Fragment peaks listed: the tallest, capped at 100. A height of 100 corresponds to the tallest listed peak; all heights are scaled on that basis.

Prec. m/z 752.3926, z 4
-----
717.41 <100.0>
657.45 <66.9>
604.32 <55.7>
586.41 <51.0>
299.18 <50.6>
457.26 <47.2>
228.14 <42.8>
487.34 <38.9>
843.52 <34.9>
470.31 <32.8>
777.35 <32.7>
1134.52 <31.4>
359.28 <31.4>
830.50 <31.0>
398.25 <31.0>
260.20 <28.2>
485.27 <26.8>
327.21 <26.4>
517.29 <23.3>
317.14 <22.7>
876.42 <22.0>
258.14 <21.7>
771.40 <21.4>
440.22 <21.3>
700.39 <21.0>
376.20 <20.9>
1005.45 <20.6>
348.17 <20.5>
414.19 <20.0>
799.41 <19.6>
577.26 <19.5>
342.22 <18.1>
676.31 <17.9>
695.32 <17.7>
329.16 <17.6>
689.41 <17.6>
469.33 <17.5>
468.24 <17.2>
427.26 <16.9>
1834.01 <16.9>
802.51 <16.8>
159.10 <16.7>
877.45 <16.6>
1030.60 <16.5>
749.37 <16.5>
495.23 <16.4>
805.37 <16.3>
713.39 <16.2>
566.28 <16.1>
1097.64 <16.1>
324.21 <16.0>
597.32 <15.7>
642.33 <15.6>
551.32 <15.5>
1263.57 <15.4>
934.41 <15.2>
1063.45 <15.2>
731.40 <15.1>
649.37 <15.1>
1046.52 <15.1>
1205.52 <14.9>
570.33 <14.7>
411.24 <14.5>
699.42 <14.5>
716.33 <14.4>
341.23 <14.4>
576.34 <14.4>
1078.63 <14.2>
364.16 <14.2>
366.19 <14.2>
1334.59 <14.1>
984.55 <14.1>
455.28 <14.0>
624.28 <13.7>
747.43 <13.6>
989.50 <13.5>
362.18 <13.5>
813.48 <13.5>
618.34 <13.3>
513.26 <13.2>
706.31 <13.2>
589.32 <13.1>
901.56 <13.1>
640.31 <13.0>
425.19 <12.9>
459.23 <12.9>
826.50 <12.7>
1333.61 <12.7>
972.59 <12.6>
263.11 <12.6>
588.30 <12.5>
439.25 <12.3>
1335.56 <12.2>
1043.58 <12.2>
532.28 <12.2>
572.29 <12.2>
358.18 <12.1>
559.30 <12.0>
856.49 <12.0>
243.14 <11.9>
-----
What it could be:
1. KNVDFLIAEYFEHVEEAEWAVQVLK - 99%
Elemental formula: C141H208N32O41 | Mass error: +7.9 ppm | Explained intensity: 41% | Bonds covered: 17 of 24 | Observed mass: 3005.541 Da
Ion assignments:
159.10 imm(W)
243.14 b2
260.20 y2
324.21 b3-H2O
341.23 y3-H2O
342.22 b3
359.28 y3
439.25 b4-H2O
440.22 b4-NH3
457.26 b4
469.33 y4-H2O
470.31 y4-NH3
487.34 y4
576.34 a5
586.41 y5
597.32 b10 2+
604.32 b5
657.45 y6
689.41 a6
699.42 b6-H2O
700.39 b6-NH3
717.41 b6
802.51 a7
813.48 b7-NH3
826.50 y7-NH3
830.50 b7
843.52 y7
901.56 b8
972.59 y8
1030.60 b9
1043.58 y9

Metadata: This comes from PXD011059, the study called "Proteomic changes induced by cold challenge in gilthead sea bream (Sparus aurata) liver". Species: Sparus aurata. Conditions of this sample: material: liver (pool of three fish); time: t0 (start, 18 °C); medium: experimental feed formulation; setting: recirculating aquaculture system tanks; extract: urea/thiourea/CHAPS protein extract, filter-aided tryptic digest. The protein sample was treated with trypsin for digestion. The mass spectrometer was Q-Tof Ultima. Low-resolution MS/MS; allow 0.5 m/z on fragment masses.